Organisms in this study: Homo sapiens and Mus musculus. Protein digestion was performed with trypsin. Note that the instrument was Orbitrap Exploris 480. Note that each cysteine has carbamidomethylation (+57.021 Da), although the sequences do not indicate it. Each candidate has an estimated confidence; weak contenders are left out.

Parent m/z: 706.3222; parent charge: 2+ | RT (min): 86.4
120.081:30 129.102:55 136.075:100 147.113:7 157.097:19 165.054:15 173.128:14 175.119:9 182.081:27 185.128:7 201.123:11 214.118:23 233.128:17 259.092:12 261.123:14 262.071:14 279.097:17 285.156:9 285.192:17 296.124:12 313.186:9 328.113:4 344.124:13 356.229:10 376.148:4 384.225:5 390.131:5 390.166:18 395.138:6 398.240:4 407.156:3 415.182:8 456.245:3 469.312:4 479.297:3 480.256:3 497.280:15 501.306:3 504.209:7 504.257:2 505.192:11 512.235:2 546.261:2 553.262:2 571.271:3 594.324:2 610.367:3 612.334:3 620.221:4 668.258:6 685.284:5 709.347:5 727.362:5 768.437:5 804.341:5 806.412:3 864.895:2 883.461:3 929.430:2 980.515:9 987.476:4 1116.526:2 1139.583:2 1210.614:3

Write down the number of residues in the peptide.
13 residues long.

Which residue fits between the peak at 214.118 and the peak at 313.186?
The gap amounts to 99.068; the matching residue is valine (V) at residue mass 99.068.

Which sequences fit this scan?
GVGVALDDPYENY, 99%

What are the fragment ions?
a2 at 129.102 | imm. Y at 136.075 | b2 at 157.097 | y1 at 182.081 | int AL at 185.128 | b3 at 214.118 | int PY-CO at 233.128 | int PY at 261.123 | y2-NH3 at 279.097 | a4 at 285.192 | y2 at 296.124 | b4 at 313.186 | int DDP at 328.113 | a5 at 356.229 | int DPY at 376.148 | b5 at 384.225 | int PYE at 390.166 | y3-H2O at 407.156 | int ALDD at 415.182 | b6-H2O at 479.297 | int PYEN at 504.209 | int DPYE at 505.192 | b7-H2O at 594.324 | b7 at 612.334 | y5-NH3 at 668.258 | y5 at 685.284 | b8-H2O at 709.347 | b8 at 727.362 | b10 at 987.476 | b11 at 1116.526

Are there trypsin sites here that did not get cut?
No, none.

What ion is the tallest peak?
m/z 136.075 is assigned as imm. Y, that is, the immonium ion of tyrosine.

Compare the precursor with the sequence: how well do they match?
The error is -0.3 ppm relative to the theoretical m/z of 706.3224.

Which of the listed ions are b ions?
b2, b3, b4, b5, b7, b8, b10 and b11.